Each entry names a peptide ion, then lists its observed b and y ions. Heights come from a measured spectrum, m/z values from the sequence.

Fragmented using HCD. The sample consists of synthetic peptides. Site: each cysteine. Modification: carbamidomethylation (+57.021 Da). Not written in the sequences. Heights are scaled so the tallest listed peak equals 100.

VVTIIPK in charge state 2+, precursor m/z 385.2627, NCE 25
> [147.11,5] (y1)
> [199.14,36] (b2)
> [235.67,1] (y4 2+)
> [244.17,100] (y2)
> [286.19,2] (y5 2+)
> [300.19,3] (b3)
> [335.73,1] (y6 2+)
> [357.25,17] (y3)
> [413.28,1] (b4)
> [470.33,6] (y4)
> [571.38,97] (y5)
> [670.45,19] (y6)

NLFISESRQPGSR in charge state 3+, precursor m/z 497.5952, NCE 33
> [175.12,5] (y1)
> [228.13,8] (b2)
> [319.17,1] (y3)
> [350.70,1] (y6 2+)
> [375.20,6] (b3)
> [394.21,13] (y7 2+)
> [416.23,5] (y4)
> [458.73,2] (y8 2+)
> [502.25,27] (y9 2+)
> [544.28,2] (y5)
> [558.79,44] (y10 2+)
> [586.81,1] (b10 2+)
> [615.32,1] (b11 2+)
> [632.33,100] (y11 2+)
> [688.87,4] (y12 2+)
> [1003.49,1] (y9)

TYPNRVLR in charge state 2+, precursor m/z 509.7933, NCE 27
> [175.12,80] (y1)
> [265.12,37] (b2)
> [288.20,3] (y2)
> [377.74,100] (y6 2+)
> [387.27,6] (y3)
> [459.27,18] (y7 2+)
> [632.32,4] (b5)
> [731.38,5] (b6)
> [754.47,32] (y6)
> [844.47,60] (b7)

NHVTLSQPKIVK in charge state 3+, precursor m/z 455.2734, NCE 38
> [147.11,42] (y1)
> [226.62,1] (b4 2+)
> [246.18,24] (y2)
> [252.11,100] (b2)
> [292.71,11] (y5 2+)
> [326.67,2] (b6 2+)
> [351.18,47] (b3)
> [359.27,22] (y3)
> [400.26,3] (y7 2+)
> [452.23,36] (b4)
> [456.80,2] (y8 2+)
> [487.36,10] (y4)
> [507.32,1] (y9 2+)
> [565.31,12] (b5)
> [584.41,43] (y5)
> [652.34,5] (b6)
> [712.47,1] (y6)
> [780.40,3] (b7)
> [799.50,11] (y7)
> [912.59,3] (y8)
> [1013.64,2] (y9)

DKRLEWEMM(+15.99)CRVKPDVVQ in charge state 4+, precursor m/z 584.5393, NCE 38
> [147.08,100] (y1)
> [244.13,14] (b2)
> [246.14,9] (y2)
> [321.68,4] (b5 2+)
> [343.20,3] (y6 2+)
> [400.23,4] (b3)
> [414.72,6] (b6 2+)
> [479.24,6] (b7 2+)
> [544.76,3] (b8 2+)
> [625.97,5] (b14 3+)
> [642.36,13] (b5)
> [664.31,6] (b15 3+)
> [776.35,7] (b11 2+)
> [825.88,5] (b12 2+)
> [828.44,7] (b6)
> [889.93,7] (b13 2+)
> [957.48,8] (b7)
> [995.97,4] (b15 2+)

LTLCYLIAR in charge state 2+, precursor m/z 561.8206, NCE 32
> [175.12,13] (y1)
> [215.14,39] (b2)
> [246.16,15] (y2)
> [328.22,2] (b3)
> [359.24,18] (y3)
> [398.21,12] (y6 2+)
> [454.75,9] (y7 2+)
> [472.32,29] (y4)
> [488.25,3] (b4)
> [505.28,1] (y8 2+)
> [635.39,77] (y5)
> [651.32,2] (b5)
> [795.42,100] (y6)
> [908.50,83] (y7)
> [1009.55,27] (y8)

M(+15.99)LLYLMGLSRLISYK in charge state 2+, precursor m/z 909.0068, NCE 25
> [147.11,27] (y1)
> [261.13,61] (b2)
> [310.18,43] (y2)
> [374.21,81] (b3)
> [397.21,100] (y3)
> [510.29,16] (y4)
> [537.27,37] (b4)
> [597.82,16] (b10 2+)
> [623.38,16] (y5)
> [640.87,14] (y11 2+)
> [650.36,29] (b5)
> [654.36,22] (b11 2+)
> [710.91,19] (b12 2+)
> [722.41,25] (y12 2+)
> [778.95,30] (y13 2+)
> [781.40,15] (b6)
> [866.51,33] (y7)
> [979.59,10] (y8)
> [1036.61,82] (y9)
> [1167.66,64] (y10)
> [1194.64,13] (b10)
> [1280.74,55] (y11)
> [1307.72,19] (b11)
> [1420.81,57] (b12)
> [1443.80,63] (y12)
> [1507.84,27] (b13)
> [1556.89,18] (y13)
> [1670.90,11] (b14)

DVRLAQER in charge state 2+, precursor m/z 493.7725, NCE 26
> [175.12,6] (y1)
> [215.10,1] (b2)
> [304.16,1] (y2)
> [371.20,1] (b3)
> [386.72,2] (y6 2+)
> [432.22,1] (y3)
> [436.26,100] (y7 2+)
> [484.29,1] (b4)
> [503.26,3] (y4)
> [555.32,1] (b5)
> [616.34,4] (y5)
> [683.38,2] (b6)
> [812.43,5] (b7)

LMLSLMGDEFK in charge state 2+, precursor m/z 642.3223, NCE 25
> [147.11,5] (y1)
> [245.13,79] (b2)
> [294.18,4] (y2)
> [358.22,7] (b3)
> [445.25,21] (b4)
> [520.26,27] (y9 2+)
> [585.78,5] (y10 2+)
> [595.27,32] (y5)
> [726.31,65] (y6)
> [839.40,41] (y7)
> [926.43,79] (y8)
> [1039.51,100] (y9)
> [1170.55,11] (y10)

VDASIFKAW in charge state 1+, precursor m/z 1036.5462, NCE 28
> [205.10,1] (y1)
> [215.10,2] (b2)
> [276.13,2] (y2)
> [286.14,6] (b3)
> [373.17,18] (b4)
> [404.23,35] (y3)
> [486.26,26] (b5)
> [551.30,36] (y4)
> [633.32,15] (b6)
> [664.38,4] (y5)
> [751.41,3] (y6)
> [761.42,16] (b7)
> [822.45,16] (y7)
> [832.46,100] (b8)
> [937.48,1] (y8)